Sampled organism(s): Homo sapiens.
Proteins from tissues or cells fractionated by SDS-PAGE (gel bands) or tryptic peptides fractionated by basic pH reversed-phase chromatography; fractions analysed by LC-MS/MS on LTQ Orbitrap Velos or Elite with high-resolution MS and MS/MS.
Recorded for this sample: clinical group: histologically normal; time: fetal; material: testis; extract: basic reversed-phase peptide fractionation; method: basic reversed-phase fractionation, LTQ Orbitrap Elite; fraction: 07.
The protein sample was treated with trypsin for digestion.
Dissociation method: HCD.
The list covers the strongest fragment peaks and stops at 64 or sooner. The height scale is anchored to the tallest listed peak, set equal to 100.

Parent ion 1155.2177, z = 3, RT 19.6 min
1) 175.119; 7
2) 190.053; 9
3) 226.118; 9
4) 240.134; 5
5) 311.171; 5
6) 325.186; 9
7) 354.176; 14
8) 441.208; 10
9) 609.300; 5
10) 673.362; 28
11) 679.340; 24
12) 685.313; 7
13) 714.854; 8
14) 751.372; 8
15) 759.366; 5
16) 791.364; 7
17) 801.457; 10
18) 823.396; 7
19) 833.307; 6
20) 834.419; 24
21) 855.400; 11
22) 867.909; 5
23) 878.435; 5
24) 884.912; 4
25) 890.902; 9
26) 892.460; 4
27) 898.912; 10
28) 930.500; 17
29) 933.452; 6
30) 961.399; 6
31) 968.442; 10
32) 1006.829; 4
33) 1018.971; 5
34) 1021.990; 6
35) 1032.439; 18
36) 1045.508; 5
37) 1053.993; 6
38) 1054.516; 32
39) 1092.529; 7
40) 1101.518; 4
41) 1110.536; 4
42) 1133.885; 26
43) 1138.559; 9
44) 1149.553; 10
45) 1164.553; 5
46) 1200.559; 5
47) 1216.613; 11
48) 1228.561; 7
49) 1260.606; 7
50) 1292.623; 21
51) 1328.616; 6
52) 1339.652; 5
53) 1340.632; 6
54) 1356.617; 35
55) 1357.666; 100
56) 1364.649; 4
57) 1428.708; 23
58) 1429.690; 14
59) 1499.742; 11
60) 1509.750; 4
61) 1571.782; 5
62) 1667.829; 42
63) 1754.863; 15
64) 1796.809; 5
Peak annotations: {"175.119": "y1 +R", "673.362": "y6", "801.457": "y7 +K", "930.500": "y8 +E", "1260.606": "y12", "1357.666": "y13 +P", "679.340": "y13 2+", "1428.708": "y14 +A", "714.854": "y14 2+", "1499.742": "y15 +A", "1667.829": "y17 +PA", "834.419": "y17 2+", "1754.863": "y18 +S", "1054.516": "y21 2+ +PQQ", "1216.613": "y24 2+ +PVQ", "190.053": "b1 +[+42.0106]-M[+15.9949]", "833.307": "b7", "961.399": "b8 +K", "1032.439": "b9 +A", "1228.561": "b11 +PV", "1356.617": "b12 +Q", "791.364": "b14 2+ +PQ", "855.400": "b15 2+ +Q", "1796.809": "b16 +S", "898.912": "b16 2+", "1053.993": "b20 2+", "1339.652": "y13-H2O", "1340.632": "y13-NH3", "933.452": "y19-NH3 2+", "968.442": "b9-CH4SO", "1292.623": "b12-CH4SO", "1200.559": "a11", "1328.616": "a12", "1133.885": "parent-CH4SO 3+", "1149.553": "parent-NH3 3+", "226.118": "int. QP", "240.134": "int. PAA", "311.171": "int. PAAA", "325.186": "int. PVQ", "354.176": "int. QPQ", "441.208": "int. PQQS", "609.300": "int. PQQSPA"}
Candidate: [+42.0106]-M[+15.9949]EEGGRDKAPVQPQQSPAAAPGGTDEKPSGKER
Estimated confidence: 0.99
Runners-up: none in contention
Elemental formula: C142H231N45O54S; Bonds covered: 17 of 32; Protein: 26S proteasome non-ATPase regulatory subunit 2 (PSMD2, Q13200); Position in protein: 1-33; Observed mass: 3462.631 Da